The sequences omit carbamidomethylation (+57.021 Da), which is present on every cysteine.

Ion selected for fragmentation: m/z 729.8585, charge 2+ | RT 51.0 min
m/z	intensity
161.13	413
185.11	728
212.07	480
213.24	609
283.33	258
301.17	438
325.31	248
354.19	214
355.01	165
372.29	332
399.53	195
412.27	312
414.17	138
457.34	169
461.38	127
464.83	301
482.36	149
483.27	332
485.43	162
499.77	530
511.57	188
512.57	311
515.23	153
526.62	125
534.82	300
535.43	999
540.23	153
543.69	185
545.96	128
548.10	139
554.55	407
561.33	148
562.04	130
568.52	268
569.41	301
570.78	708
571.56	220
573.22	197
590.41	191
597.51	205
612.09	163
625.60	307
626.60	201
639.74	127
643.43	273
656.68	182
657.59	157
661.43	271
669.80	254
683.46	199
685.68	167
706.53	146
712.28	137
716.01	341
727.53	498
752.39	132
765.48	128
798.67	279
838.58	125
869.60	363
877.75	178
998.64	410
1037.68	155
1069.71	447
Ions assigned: [(161.13, "y2 +AA"), (461.38, "y6"), (590.41, "y7 +E"), (661.43, "y8 +A"), (213.24, "b2 +LV"), (457.34, "b4 +ED"), (727.53, "b7 +QAA"), (798.67, "b8 +A"), (869.60, "b9 +A"), (998.64, "b10 +E"), (1069.71, "b11 +A"), (643.43, "y8-H2O")]
Putative IDs:
* LVEDQAAAAEAAGTAA: high, 99%
Modified residues: none | Theoretical neutral mass: 1457.6998 Da | Error: +1.8 ppm | Bonds covered: 8 of 15 | From protein: Small ribosomal subunit protein uS17 (rpsQ, A9W4R0) | Protein positions: 73-88 | Stretches of unproven order: L1-V2, E3-D4, Q5-A7, A12-T14

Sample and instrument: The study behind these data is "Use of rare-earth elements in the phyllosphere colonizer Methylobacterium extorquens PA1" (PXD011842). Material from Methylorubrum extorquens PA1 was analysed. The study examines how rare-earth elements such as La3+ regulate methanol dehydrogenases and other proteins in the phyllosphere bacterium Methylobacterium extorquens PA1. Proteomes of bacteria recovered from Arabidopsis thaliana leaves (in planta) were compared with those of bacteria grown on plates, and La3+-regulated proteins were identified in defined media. Proteolytic enzyme: trypsin. Which instrument and fragmentation? Orbitrap Fusion and HCD. The fragment scans are low resolution (about ±0.5 m/z).